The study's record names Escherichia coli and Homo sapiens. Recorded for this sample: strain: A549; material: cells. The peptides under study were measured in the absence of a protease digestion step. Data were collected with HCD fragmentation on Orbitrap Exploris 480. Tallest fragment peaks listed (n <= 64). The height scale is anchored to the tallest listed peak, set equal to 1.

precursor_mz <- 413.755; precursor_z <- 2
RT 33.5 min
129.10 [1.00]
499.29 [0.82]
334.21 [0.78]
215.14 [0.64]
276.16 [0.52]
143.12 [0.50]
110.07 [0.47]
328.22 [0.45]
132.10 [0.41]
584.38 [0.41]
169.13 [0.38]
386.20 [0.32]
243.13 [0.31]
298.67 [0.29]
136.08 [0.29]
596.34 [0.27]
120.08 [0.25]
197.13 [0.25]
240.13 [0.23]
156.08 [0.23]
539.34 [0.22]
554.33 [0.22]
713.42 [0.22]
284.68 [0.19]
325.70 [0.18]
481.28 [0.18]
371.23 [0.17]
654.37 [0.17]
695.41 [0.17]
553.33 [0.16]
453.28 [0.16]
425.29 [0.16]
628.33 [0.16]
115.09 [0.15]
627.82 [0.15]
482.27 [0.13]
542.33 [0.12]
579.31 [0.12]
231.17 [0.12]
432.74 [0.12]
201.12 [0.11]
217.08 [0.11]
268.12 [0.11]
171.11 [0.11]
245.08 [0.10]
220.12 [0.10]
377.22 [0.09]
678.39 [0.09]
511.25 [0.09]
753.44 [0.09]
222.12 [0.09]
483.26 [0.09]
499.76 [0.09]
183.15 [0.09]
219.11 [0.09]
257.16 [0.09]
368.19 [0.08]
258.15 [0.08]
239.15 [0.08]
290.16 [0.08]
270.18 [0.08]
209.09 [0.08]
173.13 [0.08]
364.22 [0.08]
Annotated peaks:
b4+ 499.29
a2+ 215.14
y3+ 328.22
y1+ 132.10
y5+ 584.38
internal EKQ 386.20
b2+ 243.13
b5++ 298.67
b5+ 596.34
y6+ 713.42
b4-H2O+ 481.28
b3+ 371.23
b6+ 695.41
internal KQPV 453.28
b5-NH3+ 579.31
y2+ 231.17
b6-NH3+ 678.39
internal EKQP 483.26
internal EKQ-H2O 368.19
b5-NH3++ 290.16
Top candidate: LEKQPVL (0.90)
Calculated mass: 825.4960 Da
Backbone bonds with an ion: 6 of 6
Measured neutral mass: 825.495 Da